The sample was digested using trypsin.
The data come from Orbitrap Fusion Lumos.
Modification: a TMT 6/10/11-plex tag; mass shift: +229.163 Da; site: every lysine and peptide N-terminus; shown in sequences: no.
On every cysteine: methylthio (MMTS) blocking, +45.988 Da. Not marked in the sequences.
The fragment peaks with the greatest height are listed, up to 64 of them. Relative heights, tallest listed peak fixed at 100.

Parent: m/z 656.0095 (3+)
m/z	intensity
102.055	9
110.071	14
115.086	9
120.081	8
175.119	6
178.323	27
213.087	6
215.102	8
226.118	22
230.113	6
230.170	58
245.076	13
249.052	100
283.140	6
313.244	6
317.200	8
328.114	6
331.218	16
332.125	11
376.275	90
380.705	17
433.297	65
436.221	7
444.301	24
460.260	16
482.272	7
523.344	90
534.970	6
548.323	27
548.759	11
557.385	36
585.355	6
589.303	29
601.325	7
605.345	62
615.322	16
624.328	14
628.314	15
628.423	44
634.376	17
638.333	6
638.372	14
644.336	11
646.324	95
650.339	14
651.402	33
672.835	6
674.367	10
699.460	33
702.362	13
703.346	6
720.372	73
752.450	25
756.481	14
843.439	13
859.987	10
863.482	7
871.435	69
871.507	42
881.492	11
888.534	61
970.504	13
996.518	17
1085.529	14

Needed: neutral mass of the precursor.
1965.007 Da = 3 × (m/z − 1.00728).

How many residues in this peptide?
Residues: 13.

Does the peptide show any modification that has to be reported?
Reportable modification: yes; deamidation on Q3.

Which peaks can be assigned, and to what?
646.324,b4
376.275,y1
523.344,y2
871.435,b6
230.170,whole tag
651.402,y3
589.303,b3
752.450,y4
996.518,y6
634.376,y3-NH3
331.218,b1
460.260,b2
628.314,b4-H2O
650.339,p-NH3^3
1085.529,b8
843.439,a6
970.504,b7
881.492,y5
102.055,imm(E)
120.081,imm(F)
863.482,y5-H2O
283.140,internal-GPQ

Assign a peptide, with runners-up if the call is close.
TEQ[Deamidated]GPQVDETQFK
Match probability: 0.99
Also possible: -